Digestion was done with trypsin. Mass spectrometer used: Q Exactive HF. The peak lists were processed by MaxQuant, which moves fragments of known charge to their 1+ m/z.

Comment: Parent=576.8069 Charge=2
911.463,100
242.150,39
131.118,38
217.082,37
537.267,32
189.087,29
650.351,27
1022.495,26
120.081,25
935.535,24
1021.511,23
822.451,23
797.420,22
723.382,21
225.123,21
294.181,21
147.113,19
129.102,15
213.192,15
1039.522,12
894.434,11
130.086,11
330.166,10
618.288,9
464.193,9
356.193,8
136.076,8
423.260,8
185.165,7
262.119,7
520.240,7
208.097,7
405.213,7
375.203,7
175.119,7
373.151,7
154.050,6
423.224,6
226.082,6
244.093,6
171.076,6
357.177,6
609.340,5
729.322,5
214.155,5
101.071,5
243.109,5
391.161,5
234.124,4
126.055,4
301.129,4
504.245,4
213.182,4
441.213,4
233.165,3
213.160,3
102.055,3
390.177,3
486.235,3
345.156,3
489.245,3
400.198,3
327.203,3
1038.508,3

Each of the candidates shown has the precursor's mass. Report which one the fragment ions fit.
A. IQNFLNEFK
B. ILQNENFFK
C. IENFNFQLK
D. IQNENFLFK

Candidate A: IQNFLNEFK. Matching the b and y ions to the spectrum gives 10 for A, 3 for B, 5 for C and 7 for D.

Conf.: 99%
Assigned peaks:
Q immonium	101.071
E immonium	102.055
F immonium	120.081
y1-H2O	129.102
y1-NH3	130.086
y1	147.113
a2	214.155
b2-NH3	225.123
NE-H2O internal	226.082
NF-CO internal	234.124
b2	242.150
QN internal	243.109
NE internal	244.093
NF internal	262.119
y2	294.181
b3	356.193
LNE internal	357.177
NEF-H2O internal	373.151
NFL internal	375.203
QNF internal	390.177
NEF internal	391.161
y3-H2O	405.213
y3	423.224
b4-NH3	486.235
NFLN internal	489.245
FLNE internal	504.245
y4-NH3	520.240
y4	537.267
y5	650.351
y6	797.420
y7-NH3	894.434
y7	911.463
y8-H2O	1021.511
y8-NH3	1022.495
y8	1039.522